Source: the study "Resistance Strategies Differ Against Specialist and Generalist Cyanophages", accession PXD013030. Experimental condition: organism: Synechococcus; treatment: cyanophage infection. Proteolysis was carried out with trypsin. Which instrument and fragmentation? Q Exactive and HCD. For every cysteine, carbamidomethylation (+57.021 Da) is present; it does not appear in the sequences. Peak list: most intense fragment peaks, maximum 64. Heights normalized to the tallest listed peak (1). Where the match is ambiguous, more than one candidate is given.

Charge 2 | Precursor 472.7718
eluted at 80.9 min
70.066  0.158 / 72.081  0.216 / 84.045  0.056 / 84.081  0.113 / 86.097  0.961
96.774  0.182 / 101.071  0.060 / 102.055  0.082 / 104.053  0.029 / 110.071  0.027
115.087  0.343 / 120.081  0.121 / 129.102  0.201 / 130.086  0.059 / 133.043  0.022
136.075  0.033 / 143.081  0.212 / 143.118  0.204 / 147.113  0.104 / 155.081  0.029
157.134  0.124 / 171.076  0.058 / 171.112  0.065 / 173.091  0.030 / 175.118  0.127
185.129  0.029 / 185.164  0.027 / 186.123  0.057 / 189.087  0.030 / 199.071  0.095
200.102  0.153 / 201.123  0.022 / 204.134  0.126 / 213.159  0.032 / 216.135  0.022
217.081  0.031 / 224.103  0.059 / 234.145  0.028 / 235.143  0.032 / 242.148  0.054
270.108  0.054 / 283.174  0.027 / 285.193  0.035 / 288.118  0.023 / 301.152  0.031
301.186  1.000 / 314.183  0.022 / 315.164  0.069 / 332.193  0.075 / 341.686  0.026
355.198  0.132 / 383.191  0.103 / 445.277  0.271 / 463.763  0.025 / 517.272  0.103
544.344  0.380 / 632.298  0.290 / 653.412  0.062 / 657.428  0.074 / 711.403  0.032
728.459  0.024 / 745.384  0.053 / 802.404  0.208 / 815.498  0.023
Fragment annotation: y1 +K 147.113, y2 +G 204.134, y3 +Q 332.193, y4 +L 445.277, y5 +V 544.344, y6 +I 657.428, y7 +A 728.459, y8 +S 815.498, b2 +ES 217.081, b3 +A 288.118, y1-18 129.102, y1-17 130.086, y2-18 186.123, y3-18 314.183, y3-17 315.164, b2-18 199.071, b3-18 270.108, b4-18 383.191, a1 102.055, a2 189.087, V immonium 72.081, E-18 immonium 84.045, K-17 immonium 84.081, L/I immonium 86.097, Q immonium 101.071
Shortlist:
* ESAIVLQGK - 99%
Calculated mass: 943.5338 Da | Precursor error: -5.1 ppm | Intensity explained: 44% | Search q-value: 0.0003 | Measured neutral mass: 943.529 Da | Cleavage: one end was not made by the enzyme | Stretches of unproven order: none